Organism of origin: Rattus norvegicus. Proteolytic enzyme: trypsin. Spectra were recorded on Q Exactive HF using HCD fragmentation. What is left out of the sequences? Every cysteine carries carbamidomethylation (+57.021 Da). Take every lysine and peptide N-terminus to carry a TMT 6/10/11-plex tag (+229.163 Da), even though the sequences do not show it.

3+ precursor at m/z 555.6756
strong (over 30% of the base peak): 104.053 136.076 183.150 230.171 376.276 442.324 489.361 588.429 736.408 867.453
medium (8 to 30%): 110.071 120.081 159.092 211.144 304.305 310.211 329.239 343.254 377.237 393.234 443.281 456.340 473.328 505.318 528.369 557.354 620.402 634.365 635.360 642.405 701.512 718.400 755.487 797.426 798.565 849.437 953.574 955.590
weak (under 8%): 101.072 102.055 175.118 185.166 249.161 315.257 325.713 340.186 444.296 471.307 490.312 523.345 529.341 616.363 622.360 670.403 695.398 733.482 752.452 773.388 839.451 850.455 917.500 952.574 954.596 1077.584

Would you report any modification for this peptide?
No, none to report.

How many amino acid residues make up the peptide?
Peptide length = 10 residues.

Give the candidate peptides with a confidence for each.
YIETMPLVIK (confidence 99%)

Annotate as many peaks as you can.
Imm-E at 102.055, Imm-M at 104.053, Imm-Y at 136.076, internal PL-28 at 183.150, internal PL at 211.144, cleaved tag at 230.171, internal PLV at 310.211, y1 at 376.276, b1 at 393.234, y2 at 489.361, y3 at 588.429, b3 at 635.360, y4 at 701.512, b4-18 at 718.400, b4 at 736.408, y5 at 798.565, a5 at 839.451, b5-18 at 849.437, b5 at 867.453, b7 at 1077.584

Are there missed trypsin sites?
No, none.

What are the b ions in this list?
b1, b3, b4, b5 and b7.